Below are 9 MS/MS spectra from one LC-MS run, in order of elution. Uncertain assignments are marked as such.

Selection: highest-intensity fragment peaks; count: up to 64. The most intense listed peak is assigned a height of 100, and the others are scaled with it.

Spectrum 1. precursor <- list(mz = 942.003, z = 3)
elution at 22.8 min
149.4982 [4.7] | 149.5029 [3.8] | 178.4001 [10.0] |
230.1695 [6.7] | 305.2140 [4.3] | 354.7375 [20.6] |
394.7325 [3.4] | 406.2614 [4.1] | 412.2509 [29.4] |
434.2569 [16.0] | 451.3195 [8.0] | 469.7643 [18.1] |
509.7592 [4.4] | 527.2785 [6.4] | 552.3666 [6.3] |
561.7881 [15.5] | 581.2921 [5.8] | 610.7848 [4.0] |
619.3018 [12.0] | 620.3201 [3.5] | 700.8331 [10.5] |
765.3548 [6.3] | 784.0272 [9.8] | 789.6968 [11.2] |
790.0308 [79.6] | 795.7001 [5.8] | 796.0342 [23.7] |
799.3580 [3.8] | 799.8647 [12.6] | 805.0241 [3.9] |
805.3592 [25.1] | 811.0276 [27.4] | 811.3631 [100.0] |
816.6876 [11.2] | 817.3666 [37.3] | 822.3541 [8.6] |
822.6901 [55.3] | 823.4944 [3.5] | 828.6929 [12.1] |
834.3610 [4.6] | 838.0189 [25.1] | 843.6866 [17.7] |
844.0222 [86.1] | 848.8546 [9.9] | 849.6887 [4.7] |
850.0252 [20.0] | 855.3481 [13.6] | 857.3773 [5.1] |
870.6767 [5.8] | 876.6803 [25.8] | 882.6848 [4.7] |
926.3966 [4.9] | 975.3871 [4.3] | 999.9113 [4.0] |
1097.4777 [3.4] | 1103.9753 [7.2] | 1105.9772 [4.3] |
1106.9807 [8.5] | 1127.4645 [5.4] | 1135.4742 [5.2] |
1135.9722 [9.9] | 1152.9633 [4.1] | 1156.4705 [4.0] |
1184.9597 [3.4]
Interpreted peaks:
mz,ion
451.32,y1
552.37,y2
354.74,y3++
823.49,y4
412.25,y4++
469.76,y5++
527.28,y6++
434.26,b1
581.29,b2
561.79,y7-H3PO4++
619.30,y8-H3PO4++
700.83,y9-H3PO4++
765.35,y10-H3PO4++
848.85,y11-H3PO4++
406.26,a1
305.21,tag ion
Best candidate: [TMTpro]-EM[Oxidation]S[Phospho]S[Phospho]DS[Phospho]EYDS[Phospho]DDDRTK[TMTpro] - confident, 98%
Monoisotopic mass: 2822.9807 Da; Order not fixed by the main ion series: S3-S10

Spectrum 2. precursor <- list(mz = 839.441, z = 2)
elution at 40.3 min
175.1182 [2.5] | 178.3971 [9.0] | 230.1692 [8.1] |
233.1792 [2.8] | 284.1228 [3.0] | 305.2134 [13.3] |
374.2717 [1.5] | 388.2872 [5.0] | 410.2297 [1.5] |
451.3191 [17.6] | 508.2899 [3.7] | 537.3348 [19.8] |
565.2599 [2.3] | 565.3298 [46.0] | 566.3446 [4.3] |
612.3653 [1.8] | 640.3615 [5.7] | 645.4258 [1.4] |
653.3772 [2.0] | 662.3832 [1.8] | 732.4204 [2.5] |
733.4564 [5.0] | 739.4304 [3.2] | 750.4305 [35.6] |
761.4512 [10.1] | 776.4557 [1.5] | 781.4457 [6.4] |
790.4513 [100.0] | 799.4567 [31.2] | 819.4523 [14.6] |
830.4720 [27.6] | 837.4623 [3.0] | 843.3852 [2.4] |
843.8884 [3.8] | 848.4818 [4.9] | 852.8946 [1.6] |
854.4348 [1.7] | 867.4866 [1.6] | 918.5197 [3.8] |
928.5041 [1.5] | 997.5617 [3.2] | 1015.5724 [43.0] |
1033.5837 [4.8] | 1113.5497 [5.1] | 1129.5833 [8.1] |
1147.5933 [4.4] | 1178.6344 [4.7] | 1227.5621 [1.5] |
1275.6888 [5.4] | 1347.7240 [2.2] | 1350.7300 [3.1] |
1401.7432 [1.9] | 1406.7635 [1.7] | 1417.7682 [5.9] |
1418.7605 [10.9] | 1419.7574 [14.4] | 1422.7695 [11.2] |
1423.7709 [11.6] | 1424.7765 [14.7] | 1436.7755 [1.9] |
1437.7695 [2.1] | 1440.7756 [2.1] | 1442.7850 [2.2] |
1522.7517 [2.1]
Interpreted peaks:
mz,ion
451.32,y1
566.34,y2
653.38,y3
750.43,y4
1113.55,y7
565.33,b2
662.38,b3
761.45,b4
1227.56,b8
732.42,y4-H2O
819.45,y5-H3PO4
410.23,y5-H3PO4++
918.52,y6-H3PO4
1015.57,y7-H3PO4
508.29,y7-H3PO4++
1178.63,y8-H3PO4
830.47,b5-H3PO4
1129.58,b8-H3PO4
374.27,a1
537.33,a2
733.46,a4
790.45,precursor-H3PO4++
305.21,tag ion
Best candidate: [TMTpro]-PYPVS[Phospho]PSDK[TMTpro] - confident, 99%
Monoisotopic mass: 1676.8672 Da; Order not fixed by the main ion series: P1-Y2

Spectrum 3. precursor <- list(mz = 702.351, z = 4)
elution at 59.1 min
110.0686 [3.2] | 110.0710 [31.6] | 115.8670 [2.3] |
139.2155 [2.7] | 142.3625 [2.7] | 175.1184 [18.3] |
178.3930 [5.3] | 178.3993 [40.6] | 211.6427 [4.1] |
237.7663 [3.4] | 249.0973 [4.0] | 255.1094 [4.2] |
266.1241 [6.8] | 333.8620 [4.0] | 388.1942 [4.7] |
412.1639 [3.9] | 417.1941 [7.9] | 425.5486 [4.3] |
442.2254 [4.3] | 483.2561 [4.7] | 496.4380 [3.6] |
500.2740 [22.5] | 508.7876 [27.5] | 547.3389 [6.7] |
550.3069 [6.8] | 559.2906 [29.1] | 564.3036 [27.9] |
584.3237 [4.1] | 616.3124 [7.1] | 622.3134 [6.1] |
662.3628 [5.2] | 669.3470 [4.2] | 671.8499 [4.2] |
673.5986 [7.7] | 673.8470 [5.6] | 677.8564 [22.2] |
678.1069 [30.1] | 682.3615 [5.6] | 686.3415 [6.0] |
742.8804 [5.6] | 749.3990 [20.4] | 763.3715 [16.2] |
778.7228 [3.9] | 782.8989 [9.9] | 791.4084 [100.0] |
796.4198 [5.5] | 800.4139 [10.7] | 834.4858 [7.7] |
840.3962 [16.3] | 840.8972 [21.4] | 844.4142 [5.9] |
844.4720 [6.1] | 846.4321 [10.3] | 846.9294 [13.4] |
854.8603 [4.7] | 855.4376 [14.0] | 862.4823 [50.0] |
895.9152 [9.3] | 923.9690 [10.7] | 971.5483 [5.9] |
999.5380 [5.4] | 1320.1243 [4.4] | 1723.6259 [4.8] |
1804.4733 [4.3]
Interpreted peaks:
mz,ion
175.12,y1
763.37,y7
559.29,y10++
840.40,y15++
547.34,b2
662.36,b3
749.40,b4
862.48,b5
999.54,b6
500.27,b6++
564.30,b7++
622.31,y12-H3PO4++
686.34,y13-H3PO4++
742.88,y14-H3PO4++
791.41,y15-H3PO4++
855.44,y16-H3PO4++
895.92,y16-NH3++
923.97,y17-H3PO4++
844.47,b5-H2O
796.42,b12-H3PO4++
834.49,a5
971.55,a6
677.86,precursor-H3PO4++++
266.12,int(HQ)
110.07,H immonium
678.11,precursor-H3PO4++++ M+1
840.90,y15++ M+1
Best candidate: [TMTpro]-LEDSLHQPLQGS[Phospho]PTRPASAFDR - confident, 99%
Monoisotopic mass: 2805.3772 Da; Order not fixed by the main ion series: L1-E2, P8-S12, P13-R15, P16-D21

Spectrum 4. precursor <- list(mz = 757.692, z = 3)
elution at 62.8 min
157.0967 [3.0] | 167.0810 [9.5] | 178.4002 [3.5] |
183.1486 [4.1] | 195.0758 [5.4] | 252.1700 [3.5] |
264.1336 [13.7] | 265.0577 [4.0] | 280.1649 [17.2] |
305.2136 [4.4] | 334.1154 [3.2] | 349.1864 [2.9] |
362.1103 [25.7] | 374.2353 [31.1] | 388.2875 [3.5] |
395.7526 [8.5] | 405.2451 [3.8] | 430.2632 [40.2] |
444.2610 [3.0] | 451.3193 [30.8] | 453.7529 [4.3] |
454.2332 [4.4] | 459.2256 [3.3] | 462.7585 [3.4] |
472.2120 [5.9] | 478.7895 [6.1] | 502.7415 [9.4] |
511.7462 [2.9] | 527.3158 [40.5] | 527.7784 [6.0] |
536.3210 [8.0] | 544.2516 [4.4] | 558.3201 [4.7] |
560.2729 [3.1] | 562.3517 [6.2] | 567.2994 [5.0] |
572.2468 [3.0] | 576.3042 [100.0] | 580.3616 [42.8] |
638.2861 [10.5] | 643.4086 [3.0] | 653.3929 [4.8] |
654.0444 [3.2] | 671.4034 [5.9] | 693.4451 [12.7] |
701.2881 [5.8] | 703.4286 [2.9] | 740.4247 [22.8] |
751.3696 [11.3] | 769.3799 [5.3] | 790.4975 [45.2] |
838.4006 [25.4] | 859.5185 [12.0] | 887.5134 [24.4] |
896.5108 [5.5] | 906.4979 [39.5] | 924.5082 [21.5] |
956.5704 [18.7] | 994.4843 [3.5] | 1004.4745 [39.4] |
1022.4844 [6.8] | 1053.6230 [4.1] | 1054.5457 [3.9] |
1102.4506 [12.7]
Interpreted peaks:
mz,ion
451.32,y1
580.36,y2
693.45,y3
790.50,y4
395.75,y4++
1054.55,y6
527.78,y6++
576.30,y7++
472.21,b1
769.38,b4
562.35,y2-H2O
859.52,y5-H3PO4
430.26,y5-H3PO4++
956.57,y6-H3PO4
478.79,y6-H3PO4++
1053.62,y7-H3PO4
527.32,y7-H3PO4++
567.30,y7-H2O++
558.32,b3-H3PO4
638.29,b3-H2O
671.40,b4-H3PO4
751.37,b4-H2O
838.40,b5-H3PO4
1022.48,b7-H3PO4
1102.45,b7-H2O
265.06,int(S[Phospho]P)
362.11,int(PPS[Phospho])
572.25,int(PPS[Phospho]PL)
701.29,int(PPS[Phospho]PLE)
305.21,tag ion
Best candidate: [TMTpro]-S[Phospho]PSLS[Phospho]PSPPS[Phospho]PLEK[TMTpro] - confident, 98%
Monoisotopic mass: 2270.0535 Da; Order not fixed by the main ion series: P2-L4, S5-S7, P9-S10

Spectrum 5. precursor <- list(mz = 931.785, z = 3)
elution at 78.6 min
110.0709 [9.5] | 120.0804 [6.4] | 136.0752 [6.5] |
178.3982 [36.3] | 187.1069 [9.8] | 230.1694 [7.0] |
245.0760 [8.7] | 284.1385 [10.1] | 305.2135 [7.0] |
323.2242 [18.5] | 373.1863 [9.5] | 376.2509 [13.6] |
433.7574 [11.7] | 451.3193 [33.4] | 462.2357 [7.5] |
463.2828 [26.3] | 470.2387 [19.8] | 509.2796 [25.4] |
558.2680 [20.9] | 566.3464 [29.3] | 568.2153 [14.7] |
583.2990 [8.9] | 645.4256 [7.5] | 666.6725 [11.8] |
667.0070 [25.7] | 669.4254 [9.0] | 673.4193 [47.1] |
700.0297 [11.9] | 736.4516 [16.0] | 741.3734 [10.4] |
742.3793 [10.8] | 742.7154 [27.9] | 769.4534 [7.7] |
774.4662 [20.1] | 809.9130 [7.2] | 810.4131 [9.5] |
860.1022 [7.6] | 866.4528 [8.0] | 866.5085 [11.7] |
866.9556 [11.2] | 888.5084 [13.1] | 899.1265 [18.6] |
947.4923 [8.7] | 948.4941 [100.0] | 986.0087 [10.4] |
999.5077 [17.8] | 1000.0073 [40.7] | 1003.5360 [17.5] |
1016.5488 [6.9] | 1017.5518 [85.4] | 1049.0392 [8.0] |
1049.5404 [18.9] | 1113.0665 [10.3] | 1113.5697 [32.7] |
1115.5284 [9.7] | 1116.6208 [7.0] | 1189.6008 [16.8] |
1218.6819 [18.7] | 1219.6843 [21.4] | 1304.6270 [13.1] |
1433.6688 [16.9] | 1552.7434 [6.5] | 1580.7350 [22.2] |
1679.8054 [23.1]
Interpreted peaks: none
Best candidate: unknown

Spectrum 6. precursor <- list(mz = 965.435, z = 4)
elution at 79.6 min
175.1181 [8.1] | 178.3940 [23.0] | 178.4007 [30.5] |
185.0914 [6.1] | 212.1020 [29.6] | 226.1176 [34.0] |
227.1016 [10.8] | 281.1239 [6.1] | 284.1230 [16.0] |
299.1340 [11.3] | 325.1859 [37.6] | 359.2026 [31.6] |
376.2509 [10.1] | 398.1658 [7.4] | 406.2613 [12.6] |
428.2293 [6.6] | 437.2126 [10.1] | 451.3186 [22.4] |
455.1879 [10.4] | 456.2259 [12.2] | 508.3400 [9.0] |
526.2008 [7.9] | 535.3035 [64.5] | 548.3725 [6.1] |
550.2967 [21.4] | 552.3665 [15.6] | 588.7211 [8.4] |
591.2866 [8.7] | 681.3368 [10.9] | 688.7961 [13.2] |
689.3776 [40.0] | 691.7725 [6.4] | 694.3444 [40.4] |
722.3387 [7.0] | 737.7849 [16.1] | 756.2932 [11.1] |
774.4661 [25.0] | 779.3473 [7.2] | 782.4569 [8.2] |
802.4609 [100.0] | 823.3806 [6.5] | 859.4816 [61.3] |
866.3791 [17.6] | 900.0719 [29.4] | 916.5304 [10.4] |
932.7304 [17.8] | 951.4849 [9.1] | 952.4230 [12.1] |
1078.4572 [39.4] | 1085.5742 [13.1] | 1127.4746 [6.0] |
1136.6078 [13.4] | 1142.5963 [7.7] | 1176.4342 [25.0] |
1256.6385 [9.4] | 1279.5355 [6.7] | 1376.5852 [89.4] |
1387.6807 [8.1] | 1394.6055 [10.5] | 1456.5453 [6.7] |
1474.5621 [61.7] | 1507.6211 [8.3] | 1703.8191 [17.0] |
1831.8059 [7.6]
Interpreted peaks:
mz,ion
175.12,y1
359.20,y3
526.20,y4
1176.43,y10
588.72,y10++
1474.56,y13
737.78,y13++
406.26,b1
535.30,b2
689.38,b4
802.46,b5
859.48,b6
1085.57,b8
1142.60,b9
1256.64,b10
1387.68,b11
1703.82,b15
591.29,y5-H3PO4
779.35,y7-H3PO4
866.38,y8-H3PO4
1078.46,y10-H3PO4
1279.54,y12-H3PO4
1376.59,y13-H3PO4
1456.55,y13-H2O
688.80,y13-H3PO4++
1507.62,y14-H3PO4
1831.81,y17-H3PO4
774.47,a5
185.09,int(PS)
212.10,int(PN)
226.12,int(PQ)
227.10,int(EP)
281.12,int(PSN-H2O)
284.12,int(EPG)
299.13,int(PSN)
325.19,int(PNL)
398.17,int(PEGN)
437.21,int(PQPN)
456.23,int(PNLM)
550.30,int(PQPNL)
681.34,int(PQPNLM)
Best candidate: [TMTpro]-TEPGIGPEGNMSTGAPQPNLMPSNPDSGMYS[Phospho]PSR with an M+1 precursor - confident, 98%
Monoisotopic mass: 3856.7068 Da; Order not fixed by the main ion series: P3-G4, P7-E8, S12-A15, P16-M21, P22-N24, P25-Y30, P32-S33

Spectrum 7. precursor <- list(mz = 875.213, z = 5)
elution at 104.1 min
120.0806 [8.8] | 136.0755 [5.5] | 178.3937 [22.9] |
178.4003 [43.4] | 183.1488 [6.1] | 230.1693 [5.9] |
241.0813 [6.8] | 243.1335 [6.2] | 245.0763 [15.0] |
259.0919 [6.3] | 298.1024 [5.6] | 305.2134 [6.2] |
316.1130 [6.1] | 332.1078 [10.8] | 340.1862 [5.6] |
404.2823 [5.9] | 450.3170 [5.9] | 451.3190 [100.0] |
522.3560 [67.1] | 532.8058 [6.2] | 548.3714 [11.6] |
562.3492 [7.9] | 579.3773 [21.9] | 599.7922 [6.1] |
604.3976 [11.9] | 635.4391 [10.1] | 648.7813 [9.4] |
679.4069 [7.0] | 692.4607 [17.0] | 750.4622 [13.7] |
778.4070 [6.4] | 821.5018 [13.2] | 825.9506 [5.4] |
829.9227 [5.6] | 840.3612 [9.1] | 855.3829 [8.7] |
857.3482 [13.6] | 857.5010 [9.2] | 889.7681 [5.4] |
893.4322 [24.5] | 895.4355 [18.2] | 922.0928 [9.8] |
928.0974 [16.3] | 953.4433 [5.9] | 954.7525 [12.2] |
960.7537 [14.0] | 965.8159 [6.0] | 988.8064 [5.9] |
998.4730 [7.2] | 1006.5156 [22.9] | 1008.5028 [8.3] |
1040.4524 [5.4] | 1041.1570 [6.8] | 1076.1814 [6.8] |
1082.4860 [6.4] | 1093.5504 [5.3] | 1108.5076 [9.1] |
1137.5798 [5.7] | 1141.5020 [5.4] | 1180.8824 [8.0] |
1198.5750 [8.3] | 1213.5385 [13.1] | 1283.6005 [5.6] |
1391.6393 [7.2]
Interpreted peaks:
mz,ion
451.32,y1
522.36,y2
635.44,y3
750.46,y4
821.50,y5
679.41,b3
1137.58,b9
829.92,b14++
960.75,b23+++
1006.52,b7-NH3
1283.60,b21-H3PO4++
1391.64,b23-H3PO4++
298.10,int(DEA-H2O)
316.11,int(DEA)
332.11,int(ESD)
340.19,int(EPL)
120.08,F immonium
305.21,tag ion
Best candidate: [TMTpro]-FLNAEGSGGIVGHDEIS[Phospho]RC[Carbamidomethyl]S[Phospho]LSEPLESDEADLAK[TMTpro] with an M+1 precursor - tentative, 55% or [TMTpro]-FLNAEGSGGIVGHDEIS[Phospho]RC[Carbamidomethyl]SLS[Phospho]EPLESDEADLAK[TMTpro] with an M+1 precursor - doubtful, 10% or [TMTpro]-FLNAEGSGGIVGHDEISRC[Carbamidomethyl]S[Phospho]LS[Phospho]EPLESDEADLAK[TMTpro] with an M+1 precursor - doubtful, 10%
These differ only in where the modification sits.

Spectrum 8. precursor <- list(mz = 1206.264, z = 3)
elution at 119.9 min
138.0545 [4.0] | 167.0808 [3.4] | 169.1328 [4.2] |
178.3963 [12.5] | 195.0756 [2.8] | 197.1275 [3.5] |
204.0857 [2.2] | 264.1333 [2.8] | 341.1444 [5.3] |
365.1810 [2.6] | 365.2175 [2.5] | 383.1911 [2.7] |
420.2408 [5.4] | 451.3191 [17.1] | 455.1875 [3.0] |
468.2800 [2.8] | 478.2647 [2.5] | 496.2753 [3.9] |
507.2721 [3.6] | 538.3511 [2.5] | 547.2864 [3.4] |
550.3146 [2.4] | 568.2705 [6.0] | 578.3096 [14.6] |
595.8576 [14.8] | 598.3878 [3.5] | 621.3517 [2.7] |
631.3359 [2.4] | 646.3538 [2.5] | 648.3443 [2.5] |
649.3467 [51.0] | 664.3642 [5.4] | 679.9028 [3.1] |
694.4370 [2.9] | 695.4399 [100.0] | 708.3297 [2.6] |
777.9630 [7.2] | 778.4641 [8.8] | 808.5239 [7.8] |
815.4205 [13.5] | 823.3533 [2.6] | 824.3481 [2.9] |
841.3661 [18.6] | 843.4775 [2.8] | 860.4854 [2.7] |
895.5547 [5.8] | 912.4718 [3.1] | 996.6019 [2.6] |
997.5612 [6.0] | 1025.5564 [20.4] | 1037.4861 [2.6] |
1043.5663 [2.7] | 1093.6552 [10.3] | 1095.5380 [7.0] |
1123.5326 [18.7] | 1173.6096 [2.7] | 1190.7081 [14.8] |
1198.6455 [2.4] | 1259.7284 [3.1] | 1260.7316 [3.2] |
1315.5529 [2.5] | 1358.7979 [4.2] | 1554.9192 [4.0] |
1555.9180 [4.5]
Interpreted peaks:
mz,ion
451.32,y1
598.39,y2
695.44,y3
808.52,y4
895.55,y5
996.60,y6
1093.66,y7
1190.71,y8
595.86,y8++
420.24,b1
507.27,b2
578.31,b3
649.35,b4
1123.53,b8
1259.73,y9-H3PO4
1358.80,y10-H3PO4
679.90,y10-H3PO4++
1554.92,y12-H3PO4
777.96,y12-H3PO4++
1198.65,y21-H3PO4++
631.34,b4-H2O
815.42,b6-H3PO4
912.47,b7-H3PO4
1025.56,b8-H3PO4
550.31,a3
621.35,a4
1095.54,a8
1173.61,precursor-H3PO4+++
169.13,int(PV-CO)
197.13,int(PV)
341.14,int(PGAD)
365.22,int(PIPG)
383.19,int(ADPV)
496.28,int(PPTSI)
778.46,y12-H3PO4++ M+1
1260.73,y9-H3PO4 M+1
1555.92,y12-H3PO4 M+1
Best candidate: [TMTpro]-DSAAPS[Phospho]PIPGADN[Deamidated]LSADPVVS[Phospho]PPTSIPFK[TMTpro] - leaning, 70% or [TMTpro]-DSAAPS[Phospho]PIPGADNLSADPVVS[Phospho]PPTSIPFK[TMTpro] with an M+1 precursor - doubtful, 20%
The extra dalton could be deamidation or an isotope peak.

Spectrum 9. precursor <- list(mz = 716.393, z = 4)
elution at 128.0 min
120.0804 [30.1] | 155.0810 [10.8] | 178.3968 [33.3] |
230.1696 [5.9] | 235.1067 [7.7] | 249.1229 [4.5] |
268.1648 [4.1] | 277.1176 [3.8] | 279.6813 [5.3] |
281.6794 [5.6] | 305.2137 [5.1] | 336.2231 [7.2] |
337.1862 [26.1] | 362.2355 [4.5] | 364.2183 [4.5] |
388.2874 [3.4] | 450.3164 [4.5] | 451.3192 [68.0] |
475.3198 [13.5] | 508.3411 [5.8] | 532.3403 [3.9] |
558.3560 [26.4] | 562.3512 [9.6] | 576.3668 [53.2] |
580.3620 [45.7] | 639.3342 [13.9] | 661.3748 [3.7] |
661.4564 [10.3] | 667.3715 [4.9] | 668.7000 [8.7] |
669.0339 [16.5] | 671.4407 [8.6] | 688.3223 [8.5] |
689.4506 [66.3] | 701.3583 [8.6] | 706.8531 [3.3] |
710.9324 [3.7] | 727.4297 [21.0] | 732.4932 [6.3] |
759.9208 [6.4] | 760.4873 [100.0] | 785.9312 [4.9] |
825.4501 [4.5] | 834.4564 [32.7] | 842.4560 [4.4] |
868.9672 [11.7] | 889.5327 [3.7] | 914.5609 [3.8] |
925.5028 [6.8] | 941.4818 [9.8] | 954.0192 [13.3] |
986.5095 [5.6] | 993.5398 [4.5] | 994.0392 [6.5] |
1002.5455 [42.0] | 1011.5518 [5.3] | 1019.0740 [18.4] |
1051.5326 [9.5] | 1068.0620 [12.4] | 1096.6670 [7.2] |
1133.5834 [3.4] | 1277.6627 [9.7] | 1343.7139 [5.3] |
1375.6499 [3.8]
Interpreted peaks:
mz,ion
451.32,y1
580.36,y2
727.43,y3
364.22,y3++
842.46,y4
986.51,y6
1133.58,y7
1343.71,y9
785.93,y11++
834.46,y12++
1051.53,y16++
701.36,y16+++
362.24,b1
475.32,b2
576.37,b3
689.45,b4
760.49,b5
914.56,b7
759.92,b12++
1068.06,b18++
562.35,y2-H2O
281.68,y2-H2O++
825.45,y12-H2O++
868.97,y13-H3PO4++
925.50,y14-H3PO4++
954.02,y15-H3PO4++
1002.55,y16-H3PO4++
558.36,b3-H2O
671.44,b4-H2O
1096.67,b9-H3PO4
710.93,b12-H3PO4++
889.53,b15-H3PO4++
1019.07,b18-H3PO4++
661.46,a4
732.49,a5
155.08,int(PG)
249.12,int(FE-CO)
268.16,int(PGL)
277.12,int(FE)
120.08,F immonium
305.21,tag ion
Best candidate: [TMTpro]-GLTLAPGLS[Phospho]PARPLFGSDFEK[TMTpro] with an M+1 precursor - confident, 99%
Monoisotopic mass: 2860.5385 Da; Order not fixed by the main ion series: P6-G7, L8-S9, A11-R12, P13-L14, G16-S17

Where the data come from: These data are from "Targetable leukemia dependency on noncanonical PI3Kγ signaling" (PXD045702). The sample comes from Homo sapiens. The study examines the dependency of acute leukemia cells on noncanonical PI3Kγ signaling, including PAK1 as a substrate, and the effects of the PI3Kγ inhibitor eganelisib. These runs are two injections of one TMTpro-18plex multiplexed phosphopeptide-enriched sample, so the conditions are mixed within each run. Digestion of the proteins employed trypsin. The instrument in this experiment was Orbitrap Fusion Lumos; ions were fragmented by HCD.